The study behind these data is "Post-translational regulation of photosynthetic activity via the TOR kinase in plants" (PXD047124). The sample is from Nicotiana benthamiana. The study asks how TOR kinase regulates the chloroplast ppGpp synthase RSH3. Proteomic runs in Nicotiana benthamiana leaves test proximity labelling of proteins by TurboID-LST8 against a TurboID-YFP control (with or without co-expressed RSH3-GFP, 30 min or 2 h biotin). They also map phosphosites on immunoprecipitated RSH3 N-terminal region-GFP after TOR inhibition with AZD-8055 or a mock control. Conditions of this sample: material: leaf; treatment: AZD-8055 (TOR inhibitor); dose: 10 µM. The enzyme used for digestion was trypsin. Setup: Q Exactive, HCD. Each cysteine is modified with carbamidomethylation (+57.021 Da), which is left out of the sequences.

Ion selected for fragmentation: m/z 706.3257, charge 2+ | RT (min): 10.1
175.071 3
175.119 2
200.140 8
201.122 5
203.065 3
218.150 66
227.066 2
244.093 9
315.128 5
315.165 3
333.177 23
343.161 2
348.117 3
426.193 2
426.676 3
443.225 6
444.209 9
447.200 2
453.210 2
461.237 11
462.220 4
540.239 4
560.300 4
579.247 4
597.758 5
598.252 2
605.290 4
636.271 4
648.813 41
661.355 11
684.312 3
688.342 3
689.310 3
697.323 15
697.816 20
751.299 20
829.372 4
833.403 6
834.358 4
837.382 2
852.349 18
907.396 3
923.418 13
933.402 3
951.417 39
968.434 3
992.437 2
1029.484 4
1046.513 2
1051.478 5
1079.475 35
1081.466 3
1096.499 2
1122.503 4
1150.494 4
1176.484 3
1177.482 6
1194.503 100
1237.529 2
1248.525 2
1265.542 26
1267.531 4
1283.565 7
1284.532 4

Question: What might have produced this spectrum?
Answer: DSYGRGDTVQDAK - 0.99

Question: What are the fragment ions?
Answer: 1194.503 (b11), 218.150 (y2), 648.813 (y12^2), 951.417 (b9), 1079.475 (b10), 1265.542 (b12), 333.177 (y3), 697.816 (precursor-NH3^2), 751.299 (b7), 852.349 (b8), 697.323 (precursor-H2O^2), 923.418 (a9), 661.355 (y6), 461.237 (y4), 244.093 (int QD), 444.209 (y4-NH3), 200.140 (y2-H2O), 1177.482 (b11-NH3), 833.403 (y8), 443.225 (y4-H2O), 1051.478 (a10), 597.758 (b11^2), 315.128 (int QDA), 201.122 (y2-NH3), 579.247 (b5), 1029.484 (y10-NH3), 605.290 (y11^2), 636.271 (b6), 560.300 (y5), 540.239 (b10^2), 175.071 (a2), 933.402 (b9-H2O), 315.165 (y3-H2O), 426.676 (b8^2), 203.065 (b2), 1176.484 (b11-H2O), 348.117 (b3-H2O), 1248.525 (b12-NH3), 1046.513 (y10), 343.161 (int VQD)

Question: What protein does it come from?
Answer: Coatomer subunit alpha-1-like (LOC107817576, A0AC58RYI8, Nicotiana tabacum), residues 399 to 411; number of other genes with the same peptide: 1.

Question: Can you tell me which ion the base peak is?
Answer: That's b11 at m/z 1194.503, in other words the first 11 residues (DSYGRGDTVQD), charge 1+.

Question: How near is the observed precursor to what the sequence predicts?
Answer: m/z (calc) = 706.3260; error = -0.5 ppm.